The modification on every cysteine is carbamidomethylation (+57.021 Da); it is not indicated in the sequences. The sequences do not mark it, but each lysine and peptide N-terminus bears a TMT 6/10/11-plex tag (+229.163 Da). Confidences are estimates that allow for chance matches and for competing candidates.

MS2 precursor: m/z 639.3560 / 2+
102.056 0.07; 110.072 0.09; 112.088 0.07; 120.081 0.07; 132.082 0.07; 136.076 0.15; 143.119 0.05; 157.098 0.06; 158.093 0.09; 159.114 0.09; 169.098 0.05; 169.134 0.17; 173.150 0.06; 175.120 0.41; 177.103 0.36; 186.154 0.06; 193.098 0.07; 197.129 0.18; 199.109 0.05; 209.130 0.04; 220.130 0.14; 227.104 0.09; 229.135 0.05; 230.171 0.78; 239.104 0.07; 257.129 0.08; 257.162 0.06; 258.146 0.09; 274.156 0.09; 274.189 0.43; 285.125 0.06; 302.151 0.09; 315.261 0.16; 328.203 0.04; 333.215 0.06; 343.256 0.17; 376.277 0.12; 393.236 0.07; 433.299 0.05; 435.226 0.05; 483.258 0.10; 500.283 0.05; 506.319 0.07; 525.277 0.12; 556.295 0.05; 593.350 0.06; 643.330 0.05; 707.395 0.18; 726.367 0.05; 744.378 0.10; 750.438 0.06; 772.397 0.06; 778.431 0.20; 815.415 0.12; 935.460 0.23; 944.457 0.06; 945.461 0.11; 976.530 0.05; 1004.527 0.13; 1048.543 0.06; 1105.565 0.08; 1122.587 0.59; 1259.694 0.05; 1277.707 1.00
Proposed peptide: IYSNAPEVR
Certainty: 99%
PTMs: only the fixed ones | Elemental formula: C54[13C]4H93N14[15N]O17 | Calculated monoisotopic mass: 1276.6978 Da | Intensity explained: 53% | Bonds covered: 7 of 8 | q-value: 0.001 | Protein: Pilus assembly protein PilY (pilY1, Q0KEK2) | Protein's organism: Cupriavidus necator | Observed mass: 1276.697 Da | Order not shown by the fragments: P6-E7
Fragment assignments:
102.056 0.07 imm E; 110.072 0.09 unassigned; 112.088 0.07 imm R-NH3; 120.081 0.07 unassigned; 132.082 0.07 unassigned; 136.076 0.15 imm Y; 143.119 0.05 unassigned; 157.098 0.06 unassigned; 158.093 0.09 y1-NH3+; 159.114 0.09 unassigned; 169.098 0.05 unassigned; 169.134 0.17 unassigned; 173.150 0.06 unassigned; 175.120 0.41 y1+; 177.103 0.36 unassigned; 186.154 0.06 unassigned; 193.098 0.07 unassigned; 197.129 0.18 unassigned; 199.109 0.05 unassigned; 209.130 0.04 unassigned; 220.130 0.14 unassigned; 227.104 0.09 unassigned; 229.135 0.05 unassigned; 230.171 0.78 whole tag; 239.104 0.07 unassigned; 257.129 0.08 unassigned; 257.162 0.06 y2-NH3+; 258.146 0.09 unassigned; 274.156 0.09 unassigned; 274.189 0.43 y2+; 285.125 0.06 unassigned; 302.151 0.09 unassigned; 315.261 0.16 a1+; 328.203 0.04 unassigned; 333.215 0.06 unassigned; 343.256 0.17 b1+; 376.277 0.12 unassigned; 393.236 0.07 unassigned; 433.299 0.05 unassigned; 435.226 0.05 unassigned; 483.258 0.10 y4-NH3+; 500.283 0.05 y4+; 506.319 0.07 b2+; 525.277 0.12 unassigned; 556.295 0.05 unassigned; 593.350 0.06 b3+; 643.330 0.05 unassigned; 707.395 0.18 b4+; 726.367 0.05 unassigned; 744.378 0.10 unassigned; 750.438 0.06 a5+; 772.397 0.06 y7+; 778.431 0.20 b5+; 815.415 0.12 unassigned; 935.460 0.23 y8+; 944.457 0.06 unassigned; 945.461 0.11 unassigned; 976.530 0.05 a7+; 1004.527 0.13 b7+; 1048.543 0.06 unassigned; 1105.565 0.08 unassigned; 1122.587 0.59 unassigned; 1259.694 0.05 unassigned; 1277.707 1.00 parent+

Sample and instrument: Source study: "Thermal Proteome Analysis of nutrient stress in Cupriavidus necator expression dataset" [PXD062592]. This sample is of Cupriavidus necator H16 origin. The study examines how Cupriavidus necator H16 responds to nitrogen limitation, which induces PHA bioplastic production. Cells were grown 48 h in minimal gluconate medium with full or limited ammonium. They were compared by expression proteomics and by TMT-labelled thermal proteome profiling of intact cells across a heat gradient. Sample details: strain: H16; material: cells. enzyme=trypsin. Tandem mass spectra were obtained on Q Exactive. Fragment m/z values are singly charged equivalents where a charge could be assigned, and as recorded otherwise.